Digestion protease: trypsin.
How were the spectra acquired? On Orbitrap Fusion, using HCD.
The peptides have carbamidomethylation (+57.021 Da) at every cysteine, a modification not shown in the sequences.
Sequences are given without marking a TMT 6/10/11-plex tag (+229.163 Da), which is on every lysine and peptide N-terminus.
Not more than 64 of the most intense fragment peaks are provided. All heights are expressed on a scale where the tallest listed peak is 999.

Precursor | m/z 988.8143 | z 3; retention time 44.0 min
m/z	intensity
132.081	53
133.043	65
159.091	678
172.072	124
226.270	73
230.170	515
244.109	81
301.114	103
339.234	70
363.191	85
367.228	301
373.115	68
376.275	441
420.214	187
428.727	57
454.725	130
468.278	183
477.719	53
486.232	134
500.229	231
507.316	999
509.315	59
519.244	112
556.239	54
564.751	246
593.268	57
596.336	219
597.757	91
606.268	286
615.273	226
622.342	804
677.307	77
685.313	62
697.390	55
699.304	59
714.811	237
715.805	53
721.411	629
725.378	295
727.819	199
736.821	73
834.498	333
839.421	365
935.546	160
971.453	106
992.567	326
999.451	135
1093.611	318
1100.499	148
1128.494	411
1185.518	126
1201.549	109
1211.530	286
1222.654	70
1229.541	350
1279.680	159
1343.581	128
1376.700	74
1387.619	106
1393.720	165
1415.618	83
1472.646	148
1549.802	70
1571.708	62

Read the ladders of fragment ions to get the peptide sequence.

The precursor at m/z 988.8143 with charge 3+ has a neutral mass of 2963.421 Da.

With water plus a proton (19.018) as the starting point, the y ladder from the C-terminus reads:
y1 376.275: +357.257 = K(+229.16)
y2 507.316: +131.041 = M
y3 622.342: +115.026 = D
y4 721.411: +99.069 = V
y5 834.498: +113.087 = L/I
y6 935.546: +101.048 = T
y7 992.567: +57.021 = G
y8 1093.611: +101.044 = T
y9 1222.654: +129.043 = E
y10 1279.680: +57.026 = G
y11 1393.720: +114.040 = N
y? 1549.802: +156.082 = a gap that could be R, or G + V
Subtracting the last y ion from MH+: 1414.63 = a gap, left open

b ions: N-terminus first, starting mass one proton (1.007):
b1 367.228: +366.221 = H with the terminal +229.16
b2 468.278: +101.050 = T
b3 596.336: +128.058 = Q
b4 725.378: +129.042 = E
b5 839.421: +114.043 = N
b6 999.451: +160.030 = C(+57.02)
b7 1128.494: +129.043 = E
b8 1229.541: +101.047 = T
b9 1415.618: +186.077 = W
b10 1472.646: +57.028 = G
b11 1571.708: +99.062 = V

Calculated mass 2963.416 Da; matched peptide HTQENCETWGVNGETGTLVDMK. Telling L from I takes more than these masses.

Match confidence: 99%
Annotated peaks: 507.316: y2, 622.342: y3, 159.091: imm. W, 721.411: y4, 230.170: cleaved tag, 376.275: y1, 1128.494: b7, 839.421: b5, 1229.541: b8, 834.498: y5, 992.567: y7, 1093.611: y8, 367.228: b1, 725.378: b4, 1211.530: b8-H2O, 606.268: b8-H2O²⁺, 564.751: b7²⁺, 500.229: b6²⁺, 615.273: b8²⁺, 596.336: b3, 727.819: b10-H2O²⁺, 420.214: b5²⁺, 468.278: b2, 1393.720: y11, 935.546: y6, 1279.680: y10, 1100.499: a7, 1472.646: b10, 999.451: b6, 172.072: NG internal, 1201.549: a8, 971.453: a6, 1387.619: a9, 301.114: NGE internal, 363.191: b4²⁺, 1415.618: b9, 244.109: WG internal, 1376.700: y11-NH3, 736.821: b10²⁺, 1222.654: y9, 1549.802: y13, 339.234: a1, 133.043: imm. C(cam), 1571.708: b11, 699.304: b9-H2O²⁺, 556.239: b7-NH3²⁺